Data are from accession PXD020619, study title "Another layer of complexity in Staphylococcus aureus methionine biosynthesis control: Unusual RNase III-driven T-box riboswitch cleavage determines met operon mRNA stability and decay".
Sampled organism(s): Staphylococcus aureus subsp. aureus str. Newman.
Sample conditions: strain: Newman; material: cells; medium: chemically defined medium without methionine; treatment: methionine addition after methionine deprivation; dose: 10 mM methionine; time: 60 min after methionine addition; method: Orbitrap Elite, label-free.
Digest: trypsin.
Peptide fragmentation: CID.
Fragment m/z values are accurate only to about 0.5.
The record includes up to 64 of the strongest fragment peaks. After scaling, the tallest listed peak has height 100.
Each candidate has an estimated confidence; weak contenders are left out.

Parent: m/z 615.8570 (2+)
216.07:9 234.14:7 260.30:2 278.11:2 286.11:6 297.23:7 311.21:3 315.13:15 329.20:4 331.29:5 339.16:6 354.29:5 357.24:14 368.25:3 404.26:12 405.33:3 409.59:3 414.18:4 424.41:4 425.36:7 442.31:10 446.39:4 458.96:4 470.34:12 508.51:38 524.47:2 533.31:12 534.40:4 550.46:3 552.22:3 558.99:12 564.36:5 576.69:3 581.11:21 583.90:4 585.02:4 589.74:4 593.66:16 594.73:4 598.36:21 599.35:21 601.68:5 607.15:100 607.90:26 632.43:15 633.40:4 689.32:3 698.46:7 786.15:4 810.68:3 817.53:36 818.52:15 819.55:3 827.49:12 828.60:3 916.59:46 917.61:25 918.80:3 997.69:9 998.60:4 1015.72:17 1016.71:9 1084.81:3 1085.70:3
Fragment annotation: 216.07 (b2); 234.14 (y2); 297.23 (b3-H2O); 315.13 (b3); 329.20 (y3-H2O); 404.26 (y4); 405.33 (y4 M+1); 414.18 (b4); 458.96 (y8^2); 508.51 (y9^2); 533.31 (y5); 534.40 (y5 M+1); 558.99 (y10^2); 607.15 (parent-H2O^2); 632.43 (y6); 633.40 (y6 M+1); 698.46 (b6); 817.53 (y7); 818.52 (y7 M+1); 827.49 (b7); 828.60 (b7 M+1); 916.59 (y8); 917.61 (y8 M+1); 997.69 (b9); 1015.72 (y9); 1016.71 (y9 M+1)
Peptide: NTVVK[+57.0215]VEGISK - 90%
PTMs: carbamidomethylation on K5
Elemental formula: C53H95N15O18
Precursor mass error: +1.2 ppm
Share of listed intensity explained: 63%
Backbone bonds with an ion: 8 of 10
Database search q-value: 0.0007
Protein: Large ribosomal subunit protein uL6 (rplF, A6QJ77)